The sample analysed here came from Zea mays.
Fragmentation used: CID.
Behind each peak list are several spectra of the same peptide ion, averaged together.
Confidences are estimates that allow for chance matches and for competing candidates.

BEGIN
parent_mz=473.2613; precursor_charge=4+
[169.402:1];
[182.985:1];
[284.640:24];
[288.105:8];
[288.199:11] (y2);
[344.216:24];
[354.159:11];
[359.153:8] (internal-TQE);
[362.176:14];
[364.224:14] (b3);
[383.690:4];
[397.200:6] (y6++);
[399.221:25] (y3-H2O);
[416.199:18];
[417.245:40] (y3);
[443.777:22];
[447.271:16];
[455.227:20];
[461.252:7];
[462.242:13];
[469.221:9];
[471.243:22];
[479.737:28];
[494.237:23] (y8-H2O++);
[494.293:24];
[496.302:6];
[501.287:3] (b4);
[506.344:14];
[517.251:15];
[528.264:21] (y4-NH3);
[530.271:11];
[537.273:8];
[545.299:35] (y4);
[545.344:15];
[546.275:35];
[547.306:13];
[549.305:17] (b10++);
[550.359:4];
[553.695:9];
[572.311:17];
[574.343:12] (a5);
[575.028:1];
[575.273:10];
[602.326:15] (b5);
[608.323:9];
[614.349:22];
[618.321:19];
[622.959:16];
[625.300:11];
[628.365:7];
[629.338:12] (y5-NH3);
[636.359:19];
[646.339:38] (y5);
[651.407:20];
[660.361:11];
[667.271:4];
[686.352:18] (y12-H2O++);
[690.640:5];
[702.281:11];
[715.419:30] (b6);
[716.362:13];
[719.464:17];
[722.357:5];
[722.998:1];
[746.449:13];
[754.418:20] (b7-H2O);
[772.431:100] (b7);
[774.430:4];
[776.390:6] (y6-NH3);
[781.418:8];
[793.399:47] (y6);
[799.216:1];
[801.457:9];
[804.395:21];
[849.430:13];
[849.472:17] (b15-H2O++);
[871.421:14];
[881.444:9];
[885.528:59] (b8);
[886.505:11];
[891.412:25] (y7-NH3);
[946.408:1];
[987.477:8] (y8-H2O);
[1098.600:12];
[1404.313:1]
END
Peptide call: ILHHTIGLPDFTQELR [confident]
Calculated monoisotopic mass: 1889.0159 Da | Order taken from the database: I1-H3, P9-D10, L15-R16